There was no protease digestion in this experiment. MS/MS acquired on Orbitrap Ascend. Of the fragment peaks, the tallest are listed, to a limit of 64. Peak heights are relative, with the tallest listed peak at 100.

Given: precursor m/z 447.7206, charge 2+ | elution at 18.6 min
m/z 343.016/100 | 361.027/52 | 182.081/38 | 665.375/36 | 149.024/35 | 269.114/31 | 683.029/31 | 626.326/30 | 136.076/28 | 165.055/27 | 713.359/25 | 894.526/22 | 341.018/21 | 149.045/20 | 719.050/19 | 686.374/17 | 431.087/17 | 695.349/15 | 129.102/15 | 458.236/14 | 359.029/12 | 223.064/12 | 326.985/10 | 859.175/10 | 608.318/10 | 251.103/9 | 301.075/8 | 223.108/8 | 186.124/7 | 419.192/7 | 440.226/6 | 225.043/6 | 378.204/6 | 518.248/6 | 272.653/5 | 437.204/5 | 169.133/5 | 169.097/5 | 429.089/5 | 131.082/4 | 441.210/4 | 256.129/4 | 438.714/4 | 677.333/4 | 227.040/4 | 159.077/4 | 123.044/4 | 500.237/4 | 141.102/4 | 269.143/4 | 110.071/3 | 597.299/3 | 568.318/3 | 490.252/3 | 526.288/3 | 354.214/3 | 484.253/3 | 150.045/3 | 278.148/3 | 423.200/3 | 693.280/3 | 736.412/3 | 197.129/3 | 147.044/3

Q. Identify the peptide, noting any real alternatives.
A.
  GKAGGSPASY (99%)

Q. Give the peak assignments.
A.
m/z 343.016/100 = ? | 361.027/52 = ? | 182.081/38 = y1 | 665.375/36 = ? | 149.024/35 = ? | 269.114/31 = y2 | 683.029/31 = ? | 626.326/30 = b8 | 136.076/28 = Imm-Y | 165.055/27 = ? | 713.359/25 = b9 | 894.526/22 = ? | 341.018/21 = ? | 149.045/20 = ? | 719.050/19 = ? | 686.374/17 = ? | 431.087/17 = ? | 695.349/15 = b9-H2O | 129.102/15 = ? | 458.236/14 = b6 | 359.029/12 = ? | 223.064/12 = ? | 326.985/10 = ? | 859.175/10 = ? | 608.318/10 = b8-H2O | 251.103/9 = y2-H2O | 301.075/8 = ? | 223.108/8 = ? | 186.124/7 = b2 | 419.192/7 = y4-H2O | 440.226/6 = b6-H2O | 225.043/6 = ? | 378.204/6 = ? | 518.248/6 = ? | 272.653/5 = ? | 437.204/5 = y4 | 169.133/5 = ? | 169.097/5 = b2-NH3 | 429.089/5 = ? | 131.082/4 = ? | 441.210/4 = b6-NH3 | 256.129/4 = internal SPA | 438.714/4 = precursor-H2O++ | 677.333/4 = ? | 227.040/4 = ? | 159.077/4 = ? | 123.044/4 = ? | 500.237/4 = ? | 141.102/4 = ? | 269.143/4 = b7-H2O++ | 110.071/3 = ? | 597.299/3 = ? | 568.318/3 = ? | 490.252/3 = ? | 526.288/3 = ? | 354.214/3 = ? | 484.253/3 = ? | 150.045/3 = ? | 278.148/3 = b7++ | 423.200/3 = ? | 693.280/3 = ? | 736.412/3 = ? | 197.129/3 = ? | 147.044/3 = ?

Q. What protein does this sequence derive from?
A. Epsin-2 (EPN2, O95208), residues 187 to 196.

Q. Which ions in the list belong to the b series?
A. b2, b6, b7, b8 and b9.

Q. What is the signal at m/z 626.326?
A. Assignment for m/z 626.326: b8, i.e. the first 8 residues (GKAGGSPA), charge 1+.